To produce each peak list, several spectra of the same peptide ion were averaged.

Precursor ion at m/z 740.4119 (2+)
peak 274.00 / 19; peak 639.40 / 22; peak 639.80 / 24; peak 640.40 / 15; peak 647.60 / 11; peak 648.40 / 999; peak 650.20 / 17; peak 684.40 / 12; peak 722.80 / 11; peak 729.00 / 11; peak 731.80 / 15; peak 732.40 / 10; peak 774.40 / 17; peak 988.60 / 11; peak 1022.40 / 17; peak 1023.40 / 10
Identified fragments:
639.40 y(11)-H2O²⁺
648.40 y(11)²⁺
Putative IDs:
- LAPPLTINEQEVR (very likely, 90%)
Modifications: none; Chemical formula: C65H110N18O21; Calculated monoisotopic mass: 1478.8093 Da; Stretches of unproven order: L1-A2, P3-R13

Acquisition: organism=Danio rerio. Fragmentation was done with CID. MS2 resolution: low (0.5 m/z tolerance).